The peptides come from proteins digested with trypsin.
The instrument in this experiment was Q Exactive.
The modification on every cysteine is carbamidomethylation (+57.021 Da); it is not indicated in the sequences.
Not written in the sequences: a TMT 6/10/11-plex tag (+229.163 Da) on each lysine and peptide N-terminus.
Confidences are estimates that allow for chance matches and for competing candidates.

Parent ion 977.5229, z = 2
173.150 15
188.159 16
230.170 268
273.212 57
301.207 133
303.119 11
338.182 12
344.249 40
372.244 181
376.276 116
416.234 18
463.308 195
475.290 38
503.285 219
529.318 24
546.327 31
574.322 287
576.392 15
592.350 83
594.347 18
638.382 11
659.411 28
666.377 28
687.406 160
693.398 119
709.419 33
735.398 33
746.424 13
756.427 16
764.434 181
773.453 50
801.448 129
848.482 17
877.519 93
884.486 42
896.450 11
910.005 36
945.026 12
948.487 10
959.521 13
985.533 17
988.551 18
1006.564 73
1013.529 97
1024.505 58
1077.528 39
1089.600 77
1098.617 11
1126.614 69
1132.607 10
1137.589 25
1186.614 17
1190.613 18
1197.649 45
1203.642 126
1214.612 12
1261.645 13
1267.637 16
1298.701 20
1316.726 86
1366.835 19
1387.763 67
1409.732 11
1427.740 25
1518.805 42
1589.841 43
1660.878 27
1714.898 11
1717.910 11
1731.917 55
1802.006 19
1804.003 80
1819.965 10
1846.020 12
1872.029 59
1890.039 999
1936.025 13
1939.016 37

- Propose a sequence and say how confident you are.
  AAMALNM(ox)EIATESK, probability 99%

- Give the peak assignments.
  574.322 -> b4, 230.170 -> tag ion, 503.285 -> b3, 463.308 -> y2, 764.434 -> y5, 372.244 -> b2, 687.406 -> b5, 301.207 -> b1, 801.448 -> b6, 1203.642 -> y9-64, 693.398 -> y4, 376.276 -> y1, 1013.529 -> b8-64, 877.519 -> y6, 1316.726 -> y10-64, 592.350 -> y3, 1089.600 -> y8-64, 1006.564 -> y7, 1126.614 -> b9-64, 1387.763 -> y11-64, 273.212 -> a1, 773.453 -> a6, 1197.649 -> b10-64, 1589.841 -> y13-64, 884.486 -> b7-64, 1518.805 -> y12-64, 344.249 -> a2, 1077.528 -> b8, 475.290 -> a3, 546.327 -> a4, 659.411 -> a5, 1427.740 -> b12-64, 1298.701 -> b11-64, 988.551 -> y7-18, 1190.613 -> b9, 1267.637 -> y9, 746.424 -> y5-18, 1261.645 -> b10, 948.487 -> b7

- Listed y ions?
  y1, y2, y3, y4, y5, y6, y7 and y9.

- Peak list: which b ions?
  b1, b2, b3, b4, b5, b6, b7, b8, b9 and b10.

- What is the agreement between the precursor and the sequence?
  Compared with the calculated m/z (977.5231), the error amounts to -0.2 ppm.

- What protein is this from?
  Aspartyl/glutamyl-tRNA(Asn/Gln) amidotransferase subunit B (gatB, Q9RF06), residues 62 to 75 (not unique: other genes encoding it, 1).